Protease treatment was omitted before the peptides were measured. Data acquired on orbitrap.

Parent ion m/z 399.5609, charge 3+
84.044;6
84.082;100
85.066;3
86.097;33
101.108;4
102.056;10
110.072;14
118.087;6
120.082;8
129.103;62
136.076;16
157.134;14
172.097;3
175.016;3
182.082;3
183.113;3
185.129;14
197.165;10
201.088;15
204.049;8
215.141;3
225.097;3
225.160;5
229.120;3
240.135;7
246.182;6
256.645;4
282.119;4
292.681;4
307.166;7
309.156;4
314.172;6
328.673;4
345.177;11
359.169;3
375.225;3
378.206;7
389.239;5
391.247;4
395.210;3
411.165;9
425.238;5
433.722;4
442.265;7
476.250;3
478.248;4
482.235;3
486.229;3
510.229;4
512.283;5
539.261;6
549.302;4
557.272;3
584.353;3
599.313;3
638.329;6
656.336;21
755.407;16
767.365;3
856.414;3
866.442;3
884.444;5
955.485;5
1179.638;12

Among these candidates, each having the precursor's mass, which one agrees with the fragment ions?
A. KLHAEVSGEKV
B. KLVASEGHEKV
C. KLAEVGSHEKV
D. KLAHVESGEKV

Answer: C
b and y ions matched to peaks: 6 for A, 9 for B, 15 for C and 7 for D.

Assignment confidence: secure, 99%
Fragment matches: {"immonium E-H2O": 84.044, "immonium K-NH3": 84.082, "immonium L/I": 86.097, "a1+": 101.108, "immonium E": 102.056, "immonium H": 110.072, "y1+": 118.087, "b2-NH3+": 225.160, "y2+": 246.182, "y4++": 256.645, "int. GSH": 282.119, "int. LAE": 314.172, "y6++": 328.673, "y3+": 375.225, "y7++": 378.206, "int. GSHE": 411.165, "b4-NH3+": 425.238, "y8-H2O++": 433.722, "b4+": 442.265, "b9++": 476.250, "y9++": 478.248, "int. SHEK": 482.235, "y4+": 512.283, "y5+": 599.313, "y6-H2O+": 638.329, "y6+": 656.336, "y7+": 755.407, "y8-H2O+": 866.442, "y8+": 884.444, "y9+": 955.485}